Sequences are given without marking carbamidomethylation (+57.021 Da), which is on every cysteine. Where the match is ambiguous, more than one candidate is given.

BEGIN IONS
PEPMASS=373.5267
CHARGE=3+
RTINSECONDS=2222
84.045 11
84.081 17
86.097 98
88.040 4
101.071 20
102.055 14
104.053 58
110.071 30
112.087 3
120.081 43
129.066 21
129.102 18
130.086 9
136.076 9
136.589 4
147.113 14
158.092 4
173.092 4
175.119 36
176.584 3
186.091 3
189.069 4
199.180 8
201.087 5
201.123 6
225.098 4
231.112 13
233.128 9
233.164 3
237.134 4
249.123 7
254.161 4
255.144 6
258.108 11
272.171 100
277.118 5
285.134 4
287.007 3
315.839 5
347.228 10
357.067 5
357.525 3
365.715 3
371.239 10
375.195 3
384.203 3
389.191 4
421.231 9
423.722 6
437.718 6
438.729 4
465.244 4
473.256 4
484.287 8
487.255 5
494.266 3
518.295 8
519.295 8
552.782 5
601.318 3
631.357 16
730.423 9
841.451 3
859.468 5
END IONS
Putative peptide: MGAEVFHSLK [0.99]
Mods: none | Chemical formula: C50H79N13O14S | Precursor error: -0.7 ppm | Cleavages seen: 8 of 9 | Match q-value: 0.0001 | Order taken from the database: S8-L9
Ions assigned: 84.045 (immonium E-H2O), 84.081 (immonium K-NH3), 86.097 (immonium L/I), 101.071 (internal GA-CO), 102.055 (immonium E), 104.053 (immonium M), 110.071 (immonium H), 120.081 (immonium F), 129.066 (internal GA), 129.102 (y1-H2O), 130.086 (y1-NH3), 147.113 (y1), 173.092 (internal AE-CO), 189.069 (b2), 201.087 (internal AE), 201.123 (internal SL), 225.098 (internal HS), 258.108 (internal GAE), 285.134 (internal FH), 347.228 (y3), 365.715 (y6^2), 384.203 (internal VFH), 421.231 (y7-H2O^2), 484.287 (y4), 494.266 (y9^2), 631.357 (y5), 730.423 (y6), 841.451 (y7-H2O), 859.468 (y7)

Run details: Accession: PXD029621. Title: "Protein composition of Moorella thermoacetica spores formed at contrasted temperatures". organism=Moorella thermoacetica ATCC 39073. Sample conditions: strain: ATCC 39073; material: spores; treatment: sporulation at 55 °C; medium: meat liver agar; extract: total spore protein extract. Proteins were subjected to digestion with trypsin. Instrument = Exactive Plus; fragmentation = HCD.